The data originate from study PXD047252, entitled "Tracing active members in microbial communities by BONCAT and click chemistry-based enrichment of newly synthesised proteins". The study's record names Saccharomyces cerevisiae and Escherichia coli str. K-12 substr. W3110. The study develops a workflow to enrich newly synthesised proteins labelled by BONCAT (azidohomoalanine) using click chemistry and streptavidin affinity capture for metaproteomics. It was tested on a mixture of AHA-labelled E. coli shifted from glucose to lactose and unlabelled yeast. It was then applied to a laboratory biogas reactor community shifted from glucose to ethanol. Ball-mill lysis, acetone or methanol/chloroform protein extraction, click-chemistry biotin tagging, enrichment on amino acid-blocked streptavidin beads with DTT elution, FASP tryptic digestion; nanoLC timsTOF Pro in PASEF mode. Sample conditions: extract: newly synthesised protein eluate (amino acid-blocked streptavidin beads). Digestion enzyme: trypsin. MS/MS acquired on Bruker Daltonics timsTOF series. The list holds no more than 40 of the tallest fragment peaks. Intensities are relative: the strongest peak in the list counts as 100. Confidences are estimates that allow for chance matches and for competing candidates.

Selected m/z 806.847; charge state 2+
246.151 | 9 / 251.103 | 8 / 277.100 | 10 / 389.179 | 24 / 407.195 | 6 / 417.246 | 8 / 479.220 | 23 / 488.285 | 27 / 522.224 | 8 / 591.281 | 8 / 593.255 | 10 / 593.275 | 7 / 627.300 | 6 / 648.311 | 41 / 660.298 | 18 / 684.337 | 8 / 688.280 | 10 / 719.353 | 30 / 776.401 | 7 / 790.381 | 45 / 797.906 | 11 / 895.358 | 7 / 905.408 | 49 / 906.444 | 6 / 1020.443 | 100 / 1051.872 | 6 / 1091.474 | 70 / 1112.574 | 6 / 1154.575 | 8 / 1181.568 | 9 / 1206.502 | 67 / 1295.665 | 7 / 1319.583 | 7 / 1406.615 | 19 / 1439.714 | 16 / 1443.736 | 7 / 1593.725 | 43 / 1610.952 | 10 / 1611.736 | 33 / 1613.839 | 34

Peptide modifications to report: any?
Yes, specifically carbamylation on the N-terminus and carbamidomethylation on C10.

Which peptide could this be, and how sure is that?
[+43.0058]-YSLDADDAAC[+57.0215]AIER (0.85)

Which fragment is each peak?
- 417.246: y3 +IER
- 488.285: y4 +A
- 648.311: y5 +C[+57.0215]
- 719.353: y6 +A
- 790.381: y7 +A
- 905.408: y8 +D
- 1020.443: y9 +D
- 1091.474: y10 +A
- 1206.502: y11 +D
- 1319.583: y12 +L
- 660.298: y12(2+)
- 1406.615: y13 +S
- 407.195: b3 +[+43.0058]-YSL
- 522.224: b4 +D
- 593.255: b5 +A
- 389.179: b3-H2O

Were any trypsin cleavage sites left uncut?
No site was missed.

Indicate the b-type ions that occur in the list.
b3, b4 and b5.

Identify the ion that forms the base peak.
m/z 1020.443 is identified as y9, representing the last 9 residues (DDAACAIER), charge 1+.

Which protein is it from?
3-isopropylmalate dehydrogenase (leuB, P30125, Escherichia coli), residues 311 to 324.